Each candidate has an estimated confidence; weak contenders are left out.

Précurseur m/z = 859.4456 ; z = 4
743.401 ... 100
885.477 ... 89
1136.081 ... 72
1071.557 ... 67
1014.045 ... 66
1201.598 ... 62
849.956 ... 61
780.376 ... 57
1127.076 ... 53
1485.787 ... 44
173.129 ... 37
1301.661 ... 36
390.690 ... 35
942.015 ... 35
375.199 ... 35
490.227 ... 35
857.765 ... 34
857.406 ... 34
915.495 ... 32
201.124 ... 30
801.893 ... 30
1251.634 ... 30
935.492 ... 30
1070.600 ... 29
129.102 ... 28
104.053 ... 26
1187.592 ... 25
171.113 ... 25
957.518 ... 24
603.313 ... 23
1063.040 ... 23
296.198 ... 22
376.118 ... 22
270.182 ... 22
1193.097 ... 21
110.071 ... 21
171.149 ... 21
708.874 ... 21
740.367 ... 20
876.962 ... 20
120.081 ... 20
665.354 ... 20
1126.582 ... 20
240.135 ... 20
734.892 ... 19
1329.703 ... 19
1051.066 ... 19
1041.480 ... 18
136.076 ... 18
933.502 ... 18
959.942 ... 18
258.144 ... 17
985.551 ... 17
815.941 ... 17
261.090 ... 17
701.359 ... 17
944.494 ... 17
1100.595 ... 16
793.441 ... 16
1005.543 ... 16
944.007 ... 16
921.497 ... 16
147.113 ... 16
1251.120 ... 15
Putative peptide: LGLSFNSITVMEN(deam)GSLANVPHLRELHLDNNK picked at isotope +1, probability 0.90
Explained intensity: 66%
Source protein: Decorin (Dcn, P28654)
Protein positions: 245-275
Taxon: Mus musculus
Observed mass: 3433.753 Da (M+1 peak)
Order not shown by the fragments: L1-G2, L3-I8, G14-S15, N18-V19, P20-L25
Explained peaks:
743.401 ... 100 y12 2+
885.477 ... 89 y15 2+
1136.081 ... 72 y20 2+
1071.557 ... 67 y19 2+
1014.045 ... 66 y18 2+
1201.598 ... 62 y21 2+
849.956 ... 61 y14 2+
780.376 ... 57 ?
1127.076 ... 53 y20-H2O 2+
1485.787 ... 44 y12
173.129 ... 37 internal-LS-CO
1301.661 ... 36 y23 2+
390.690 ... 35 ?
942.015 ... 35 y16 2+
375.199 ... 35 y3
490.227 ... 35 y4
857.765 ... 34 ?
857.406 ... 34 ?
915.495 ... 32 b9-H2O
201.124 ... 30 internal-LS
801.893 ... 30 ?
1251.634 ... 30 ?
935.492 ... 30 ?
1070.600 ... 29 ?
129.102 ... 28 y1-H2O
104.053 ... 26 imm M
1187.592 ... 25 ?
171.113 ... 25 b2
957.518 ... 24 ?
603.313 ... 23 y5
1063.040 ... 23 y19-NH3 2+
296.198 ... 22 ?
376.118 ... 22 internal-MEN(deam)
270.182 ... 22 ?
1193.097 ... 21 y21-NH3 2+
110.071 ... 21 imm H
171.149 ... 21 ?
708.874 ... 21 ?
740.367 ... 20 y6
876.962 ... 20 y15-NH3 2+
120.081 ... 20 imm F
665.354 ... 20 ?
1126.582 ... 20 ?
240.135 ... 20 internal-GLS-H2O
734.892 ... 19 y12-NH3 2+
1329.703 ... 19 ?
1051.066 ... 19 ?
1041.480 ... 18 ?
136.076 ... 18 ?
933.502 ... 18 b9
959.942 ... 18 ?
258.144 ... 17 internal-GLS
985.551 ... 17 ?
815.941 ... 17 ?
261.090 ... 17 internal-ME
701.359 ... 17 b7-H2O
944.494 ... 17 b26 3+
1100.595 ... 16 ?
793.441 ... 16 ?
1005.543 ... 16 y18-NH3 2+
944.007 ... 16 ?
921.497 ... 16 ?
147.113 ... 16 y1
1251.120 ... 15 y22 2+

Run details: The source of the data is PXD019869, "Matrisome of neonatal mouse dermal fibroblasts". In terms of species, the sample is from Mus musculus. The study compares the protein composition of extracellular matrices deposited in vitro by neonatal mouse dermal fibroblasts from wild-type, Spag17 heterozygous and Spag17 knockout mice. Cell-derived matrices were decellularized and analysed by label-free LC-MS/MS proteomics. The sample: material: extracellular matrix deposited by neonatal dermal fibroblasts; genotype: Spag17 heterozygous; extract: decellularized matrix, urea solubilized, deglycosylated, Lys-C/trypsin digest. Protein digestion was performed with trypsin. Data were collected on LTQ Orbitrap Velos.